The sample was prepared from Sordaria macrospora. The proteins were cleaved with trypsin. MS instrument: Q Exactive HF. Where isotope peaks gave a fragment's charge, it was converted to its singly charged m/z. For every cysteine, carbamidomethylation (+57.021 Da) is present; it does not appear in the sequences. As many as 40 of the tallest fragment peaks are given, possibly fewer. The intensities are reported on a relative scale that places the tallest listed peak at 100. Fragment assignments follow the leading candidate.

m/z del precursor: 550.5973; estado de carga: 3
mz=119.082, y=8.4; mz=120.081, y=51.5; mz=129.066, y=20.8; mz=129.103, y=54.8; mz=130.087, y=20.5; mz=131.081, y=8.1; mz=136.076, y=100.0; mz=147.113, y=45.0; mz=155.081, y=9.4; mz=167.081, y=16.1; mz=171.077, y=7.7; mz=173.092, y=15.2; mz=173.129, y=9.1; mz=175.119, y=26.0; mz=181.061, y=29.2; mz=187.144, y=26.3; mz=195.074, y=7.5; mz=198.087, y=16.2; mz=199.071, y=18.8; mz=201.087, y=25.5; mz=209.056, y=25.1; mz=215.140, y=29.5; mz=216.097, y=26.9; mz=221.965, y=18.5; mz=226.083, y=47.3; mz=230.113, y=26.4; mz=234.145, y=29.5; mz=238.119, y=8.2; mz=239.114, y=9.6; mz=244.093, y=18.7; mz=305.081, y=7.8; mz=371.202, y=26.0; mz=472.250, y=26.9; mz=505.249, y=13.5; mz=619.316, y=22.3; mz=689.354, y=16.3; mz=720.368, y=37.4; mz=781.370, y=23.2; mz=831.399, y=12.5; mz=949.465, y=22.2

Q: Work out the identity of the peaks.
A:
120.081: F immonium
129.103: y1-H2O
130.087: y1-NH3
147.113: y1
187.144: int(TL-CO)
215.140: int(TL)
216.097: a2
226.083: b2-H2O
230.113: int(TQ)
234.145: y2
239.114: int(TH)
244.093: b2
371.202: y3
472.250: y4
619.316: y5
720.368: y6
831.399: y7-NH3
949.465: y8

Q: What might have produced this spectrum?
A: ENENTLTQTFTHSK
Est. probability: 0.99

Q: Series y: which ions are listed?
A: y1, y2, y3, y4, y5, y6 and y8.

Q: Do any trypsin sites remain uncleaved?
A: It has none.

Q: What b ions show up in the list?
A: b2.

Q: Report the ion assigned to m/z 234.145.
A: m/z: 234.145 | Ion: y2 | Description: the last 2 residues (SK), charge 1+